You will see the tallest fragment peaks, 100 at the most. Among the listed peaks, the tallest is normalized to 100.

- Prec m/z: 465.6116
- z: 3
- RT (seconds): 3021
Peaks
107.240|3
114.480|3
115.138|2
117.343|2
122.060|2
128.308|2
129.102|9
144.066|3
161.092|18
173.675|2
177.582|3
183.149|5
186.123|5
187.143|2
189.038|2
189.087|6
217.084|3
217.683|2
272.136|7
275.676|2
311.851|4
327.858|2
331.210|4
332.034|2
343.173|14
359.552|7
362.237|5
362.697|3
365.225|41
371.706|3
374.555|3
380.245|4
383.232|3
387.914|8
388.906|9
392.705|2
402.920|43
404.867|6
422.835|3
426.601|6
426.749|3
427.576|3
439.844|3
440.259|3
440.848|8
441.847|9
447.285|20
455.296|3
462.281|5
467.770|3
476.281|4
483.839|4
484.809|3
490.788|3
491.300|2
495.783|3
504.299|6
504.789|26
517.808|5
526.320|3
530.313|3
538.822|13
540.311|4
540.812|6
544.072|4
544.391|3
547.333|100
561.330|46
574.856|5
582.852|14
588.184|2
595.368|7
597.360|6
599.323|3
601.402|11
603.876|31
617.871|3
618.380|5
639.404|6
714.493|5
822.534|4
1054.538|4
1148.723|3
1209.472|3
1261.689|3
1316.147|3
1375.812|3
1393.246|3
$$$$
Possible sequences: {"RDAPAGRKVGLIAA": "very strong, 99%"}
PTMs: none; Chemical formula: C60H107N21O17; Theoretical neutral mass: 1393.8154 Da; Precursor mass error: -1.7 ppm; Explained intensity: 19%; Source protein: Large ribosomal subunit protein uL2 (RPL8, P62917); Location: 227-240
Ion assignments:
mz,ion
161.092,y2
272.136,b2
343.173,b3
362.697,b7 2+
426.749,b8 2+
476.281,b9 2+
504.789,b10 2+
561.330,b11 2+
617.871,b12 2+
467.770,b9-NH3 2+
495.783,b10-H2O 2+

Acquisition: Source organism: Homo sapiens. Conditions of this sample: material: peripheral blood mononuclear cells; clinical group: acute myeloid leukemia; extract: HLA-bound peptides (immunoprecipitation). The experiment did not involve protease digestion of the sample. Fragmentation method: HCD.